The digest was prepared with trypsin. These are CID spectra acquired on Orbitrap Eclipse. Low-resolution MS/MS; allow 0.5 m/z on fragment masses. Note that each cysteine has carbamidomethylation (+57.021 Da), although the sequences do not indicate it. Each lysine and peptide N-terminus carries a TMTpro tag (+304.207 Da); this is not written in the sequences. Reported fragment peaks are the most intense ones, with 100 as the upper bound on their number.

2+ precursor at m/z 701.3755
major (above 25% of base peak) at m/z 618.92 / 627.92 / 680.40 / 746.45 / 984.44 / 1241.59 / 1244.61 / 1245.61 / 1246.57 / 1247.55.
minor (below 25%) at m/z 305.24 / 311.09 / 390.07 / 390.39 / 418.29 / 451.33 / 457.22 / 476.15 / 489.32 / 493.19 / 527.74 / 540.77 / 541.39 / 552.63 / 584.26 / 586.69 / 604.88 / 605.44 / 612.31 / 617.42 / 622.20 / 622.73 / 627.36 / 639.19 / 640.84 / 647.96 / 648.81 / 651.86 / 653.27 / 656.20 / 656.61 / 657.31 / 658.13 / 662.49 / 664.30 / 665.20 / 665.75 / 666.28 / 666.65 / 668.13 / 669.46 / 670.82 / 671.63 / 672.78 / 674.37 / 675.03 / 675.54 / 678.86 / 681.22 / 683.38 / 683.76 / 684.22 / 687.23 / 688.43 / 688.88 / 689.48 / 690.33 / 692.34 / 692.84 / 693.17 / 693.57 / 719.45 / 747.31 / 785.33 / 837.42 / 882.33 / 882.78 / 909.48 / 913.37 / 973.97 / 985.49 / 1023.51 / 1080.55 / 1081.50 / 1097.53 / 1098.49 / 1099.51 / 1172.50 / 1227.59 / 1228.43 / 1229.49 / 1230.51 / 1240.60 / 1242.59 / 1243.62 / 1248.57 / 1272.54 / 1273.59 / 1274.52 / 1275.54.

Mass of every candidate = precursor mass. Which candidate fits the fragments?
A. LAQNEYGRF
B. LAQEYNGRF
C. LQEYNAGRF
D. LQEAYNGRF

Which one? B, LAQEYNGRF. The number of matched b and y ions is 12 for A, 14 for B, 7 for C and 10 for D.

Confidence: 99%
Marked peaks: 656.20 [y5] | 785.33 [y6] | 913.37 [y7] | 457.22 [y7++] | 984.44 [y8] | 418.29 [b1] | 489.32 [b2] | 617.42 [b3] | 746.45 [b4] | 909.48 [b5] | 1023.51 [b6] | 1080.55 [b7] | 618.92 [b8++] | 305.24 [y2-NH3] | 390.39 [a1] | 692.34 [prec-H2O++] | 747.31 [b4 13C] | 985.49 [y8 13C] | 1081.50 [b7 13C]